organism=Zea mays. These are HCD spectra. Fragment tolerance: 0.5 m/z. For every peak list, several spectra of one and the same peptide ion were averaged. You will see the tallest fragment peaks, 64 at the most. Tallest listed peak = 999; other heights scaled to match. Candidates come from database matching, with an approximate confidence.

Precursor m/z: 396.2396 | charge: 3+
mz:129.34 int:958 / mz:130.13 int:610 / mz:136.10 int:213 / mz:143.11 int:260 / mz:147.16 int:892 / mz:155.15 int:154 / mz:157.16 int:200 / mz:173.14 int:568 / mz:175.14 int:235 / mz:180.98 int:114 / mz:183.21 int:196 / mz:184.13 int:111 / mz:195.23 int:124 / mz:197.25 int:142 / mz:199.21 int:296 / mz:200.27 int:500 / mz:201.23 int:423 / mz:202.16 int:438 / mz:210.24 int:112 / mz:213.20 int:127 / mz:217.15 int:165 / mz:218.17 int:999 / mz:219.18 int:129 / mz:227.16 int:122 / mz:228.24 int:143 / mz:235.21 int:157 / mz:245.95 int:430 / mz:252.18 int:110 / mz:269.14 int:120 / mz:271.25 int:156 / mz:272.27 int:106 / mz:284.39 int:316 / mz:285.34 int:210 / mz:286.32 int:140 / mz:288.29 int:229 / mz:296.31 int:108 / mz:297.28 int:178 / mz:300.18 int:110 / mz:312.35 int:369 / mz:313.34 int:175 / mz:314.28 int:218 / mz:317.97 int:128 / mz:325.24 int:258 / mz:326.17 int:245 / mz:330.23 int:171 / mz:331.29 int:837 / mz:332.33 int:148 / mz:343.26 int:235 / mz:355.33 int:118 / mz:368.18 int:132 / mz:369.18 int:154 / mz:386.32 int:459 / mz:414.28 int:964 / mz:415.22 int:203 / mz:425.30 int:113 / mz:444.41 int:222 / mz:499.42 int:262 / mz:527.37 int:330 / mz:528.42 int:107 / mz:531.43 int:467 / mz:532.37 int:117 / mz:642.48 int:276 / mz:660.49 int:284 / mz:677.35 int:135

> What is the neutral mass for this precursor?
M = (m/z − 1.00728) × 3 = 1185.697 Da.

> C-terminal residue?
K (lysine).

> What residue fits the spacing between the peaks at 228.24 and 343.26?
That is a gap of 115.02, so it matches aspartate (D) (residue mass 115.03).

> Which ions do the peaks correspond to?
y1+ 147.16; y2+ 218.17; y3+ 331.29; y4+ 444.41; y5+ 531.43; y6+ 660.49; b2+ 228.24; b3+ 343.26; b4+ 414.28; b5+ 527.37; y3-NH3+ 314.28; b2-H2O+ 210.24; b3-H2O+ 325.24; a2+ or y2-H2O+ 200.27; b4+ isotope 415.22; b5+ isotope 528.42; y5+ isotope 532.37

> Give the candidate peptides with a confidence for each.
KVDAIESIIAK
Confidence in the match: high, 99%
Other possibilities: none found

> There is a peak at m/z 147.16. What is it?
m/z 147.16 is assigned as y1+, that is, the last residue (K), charge 1+.

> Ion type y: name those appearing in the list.
y1, y2, y3, y4, y5 and y6.

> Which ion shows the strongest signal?
The peak at m/z 218.17 belongs to y2+, i.e. the last 2 residues (AK), charge 1+.